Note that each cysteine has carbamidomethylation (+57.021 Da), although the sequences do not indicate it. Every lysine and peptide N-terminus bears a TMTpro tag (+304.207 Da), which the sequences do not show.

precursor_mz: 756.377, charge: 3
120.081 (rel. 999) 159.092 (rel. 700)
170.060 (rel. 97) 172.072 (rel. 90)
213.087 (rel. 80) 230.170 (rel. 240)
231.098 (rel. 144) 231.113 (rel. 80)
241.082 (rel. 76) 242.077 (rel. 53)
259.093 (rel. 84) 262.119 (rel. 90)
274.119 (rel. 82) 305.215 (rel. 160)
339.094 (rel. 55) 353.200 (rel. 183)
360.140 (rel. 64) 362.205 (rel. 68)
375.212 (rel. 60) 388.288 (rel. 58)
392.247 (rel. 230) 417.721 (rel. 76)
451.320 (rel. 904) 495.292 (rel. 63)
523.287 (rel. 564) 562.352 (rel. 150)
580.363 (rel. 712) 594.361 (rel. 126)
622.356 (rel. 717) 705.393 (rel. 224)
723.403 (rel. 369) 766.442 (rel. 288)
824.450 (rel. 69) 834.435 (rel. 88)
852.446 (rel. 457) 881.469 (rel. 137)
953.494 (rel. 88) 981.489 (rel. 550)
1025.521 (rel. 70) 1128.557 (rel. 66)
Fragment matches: 120.081: immonium F, 159.092: immonium W, 172.072: internal NG, 213.087: internal TE-H2O, 231.098: internal TE, 241.082: internal EE-H2O, 259.093: internal EE, 262.119: internal FN, 305.215: cleaved tag, 360.140: internal TEE, 375.212: y3-NH3²⁺, 392.247: b1, 451.320: y1, 495.292: a2, 523.287: b2, 562.352: y2-H2O, 580.363: y2, 594.361: a3, 622.356: b3, 705.393: b4-H2O, 723.403: b4, 766.442: y3, 824.450: a5, 834.435: b5-H2O, 852.446: b5, 881.469: y4, 953.494: a6, 981.489: b6, 1025.521: y6, 1128.557: b7
Best candidate: SMVTEEFNGSDWEK
How sure: almost certain, 99%
Calculated monoisotopic mass: 2266.1073 Da; Bond coverage: 12 of 13; Observed mass: 2266.109 Da

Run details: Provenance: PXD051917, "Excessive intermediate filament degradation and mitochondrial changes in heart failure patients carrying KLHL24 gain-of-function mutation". Species: Homo sapiens. The protease used was trypsin. The spectra come from Orbitrap Exploris 480, and fragmentation was by HCD.